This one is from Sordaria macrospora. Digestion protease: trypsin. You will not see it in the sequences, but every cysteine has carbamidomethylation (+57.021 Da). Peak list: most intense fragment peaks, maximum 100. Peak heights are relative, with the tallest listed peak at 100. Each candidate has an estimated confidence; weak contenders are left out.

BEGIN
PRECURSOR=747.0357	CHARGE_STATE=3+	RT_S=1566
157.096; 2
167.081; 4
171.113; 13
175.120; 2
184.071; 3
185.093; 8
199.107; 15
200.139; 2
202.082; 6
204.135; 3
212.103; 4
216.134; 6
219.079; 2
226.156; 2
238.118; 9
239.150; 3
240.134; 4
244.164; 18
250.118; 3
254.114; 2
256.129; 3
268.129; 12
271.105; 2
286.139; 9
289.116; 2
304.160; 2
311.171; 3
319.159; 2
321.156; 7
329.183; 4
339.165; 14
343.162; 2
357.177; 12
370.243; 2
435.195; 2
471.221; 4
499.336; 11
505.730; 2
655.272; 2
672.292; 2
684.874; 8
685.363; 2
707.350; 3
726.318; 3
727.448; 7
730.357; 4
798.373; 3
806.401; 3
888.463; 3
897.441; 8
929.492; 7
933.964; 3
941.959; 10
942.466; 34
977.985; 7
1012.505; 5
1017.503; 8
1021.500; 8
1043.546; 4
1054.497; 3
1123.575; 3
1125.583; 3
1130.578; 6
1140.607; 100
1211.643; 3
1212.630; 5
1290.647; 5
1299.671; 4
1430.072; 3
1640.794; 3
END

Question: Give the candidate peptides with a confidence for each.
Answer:
* TPSAPSSAQNSAPNSDIDRVPK | near certain

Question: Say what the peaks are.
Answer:
1140.607 → y10
244.164 → y2
199.107 → b2
339.165 → b4-H2O
171.113 → a2
268.129 → b3-H2O
357.177 → b4
499.336 → y4
941.959 → y18++
286.139 → b3
238.118 → int PSA-H2O
185.093 → int PS
727.448 → y6
929.492 → y8
202.082 → int NS
1012.505 → y20-NH3++
1043.546 → y9
329.183 → a4
212.103 → int PN
167.081 → int PS-H2O
471.221 → int PSSAQ
1123.575 → y10-NH3
256.129 → int PSA
1211.643 → y11
806.401 → y15++
184.071 → int NS-H2O
226.156 → y2-H2O
157.096 → int PS-CO
343.162 → int SAPS